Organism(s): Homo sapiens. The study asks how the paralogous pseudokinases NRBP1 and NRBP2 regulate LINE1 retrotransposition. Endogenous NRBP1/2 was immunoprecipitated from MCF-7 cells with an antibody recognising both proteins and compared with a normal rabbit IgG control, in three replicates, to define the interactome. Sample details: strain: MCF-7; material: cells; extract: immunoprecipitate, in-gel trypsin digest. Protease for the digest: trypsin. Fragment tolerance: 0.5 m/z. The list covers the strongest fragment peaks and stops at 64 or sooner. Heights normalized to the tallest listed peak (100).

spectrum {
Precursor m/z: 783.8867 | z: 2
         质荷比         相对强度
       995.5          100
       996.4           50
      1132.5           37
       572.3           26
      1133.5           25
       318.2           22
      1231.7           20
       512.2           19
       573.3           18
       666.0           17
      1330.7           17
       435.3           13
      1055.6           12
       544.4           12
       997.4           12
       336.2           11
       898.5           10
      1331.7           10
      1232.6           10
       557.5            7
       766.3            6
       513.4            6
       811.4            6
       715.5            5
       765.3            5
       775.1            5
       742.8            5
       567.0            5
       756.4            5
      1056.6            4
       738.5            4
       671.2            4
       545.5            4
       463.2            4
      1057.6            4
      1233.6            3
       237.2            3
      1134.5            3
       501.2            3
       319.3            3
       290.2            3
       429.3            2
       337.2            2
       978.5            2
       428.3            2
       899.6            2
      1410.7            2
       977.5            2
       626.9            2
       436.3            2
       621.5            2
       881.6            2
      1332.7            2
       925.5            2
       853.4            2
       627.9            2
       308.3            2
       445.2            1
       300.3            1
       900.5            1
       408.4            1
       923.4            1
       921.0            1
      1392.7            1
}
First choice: HVVVHPSPSDYSSR
How sure: 99%
Mods: none; Chemical formula: C68H103N21O22; Theoretical neutral mass: 1565.7587 Da; Matched intensity: 80%; Cleavages seen: 10 of 13; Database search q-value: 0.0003; From protein: Ataxin-1 (ATXN1, P54253); Location: 360-373; Observed mass: 1565.759 Da
What each peak is: 512.2 y4; 811.4 y7; 898.5 y8; 995.5 y9; 1132.5 y10; 567.0 y10^2; 1231.7 y11; 1330.7 y12; 666.0 y12^2; 715.5 y13^2; 237.2 b2; 336.2 b3; 435.3 b4; 572.3 b5; 756.4 b7; 853.4 b8; 1055.6 b10; 1392.7 b13; 977.5 y9-H2O; 978.5 y9-NH3; 318.2 b3-H2O; 738.5 b7-H2O; 544.4 a5; 775.1 precursor-H2O^2; 436.3 b4 13C; 513.4 y4 13C; 899.6 y8 13C; 996.4 y9 13C; 1056.6 b10 13C; 1133.5 y10 13C; 1232.6 y11 13C; 1331.7 y12 13C